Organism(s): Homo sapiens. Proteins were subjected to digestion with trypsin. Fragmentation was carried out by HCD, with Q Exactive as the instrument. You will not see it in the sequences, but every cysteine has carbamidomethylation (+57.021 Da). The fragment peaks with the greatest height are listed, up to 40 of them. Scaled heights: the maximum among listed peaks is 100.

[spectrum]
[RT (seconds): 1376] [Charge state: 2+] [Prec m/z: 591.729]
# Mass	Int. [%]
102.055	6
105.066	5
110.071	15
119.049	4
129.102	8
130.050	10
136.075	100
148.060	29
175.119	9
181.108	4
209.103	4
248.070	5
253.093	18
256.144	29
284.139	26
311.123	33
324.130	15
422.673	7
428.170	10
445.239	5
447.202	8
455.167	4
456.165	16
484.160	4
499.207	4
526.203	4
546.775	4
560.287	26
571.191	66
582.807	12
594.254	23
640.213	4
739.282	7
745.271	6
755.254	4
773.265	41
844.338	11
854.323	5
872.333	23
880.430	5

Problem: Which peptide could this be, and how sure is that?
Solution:
* SCAHDW[+15.9949]VYE (very likely, 90%)

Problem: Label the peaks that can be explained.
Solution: immonium Y 136.075 | b5 571.191 | b6 773.265 | y2 311.123 | y1 148.060 | b7 872.333 | y4-H2O 594.254 | internal HD 253.093 | b4 456.165 | immonium H 110.071 | internal AHD 324.130 | a7 844.338 | y1-H2O 130.050 | a4 428.170 | a6 745.271 | immonium E 102.055 | b7-H2O 854.323 | b2 248.070 | internal AH 209.103 | internal AHDW[+15.9949] 526.203 | internal HDW[+15.9949] 455.167 | b6-H2O 755.254 | internal CAHD 484.160 | internal AH-CO 181.108

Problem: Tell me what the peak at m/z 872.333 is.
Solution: Assignment for m/z 872.333: b7, i.e. the first 7 residues (SCAHDWV), charge 1+.

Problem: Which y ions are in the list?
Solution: y1 and y2.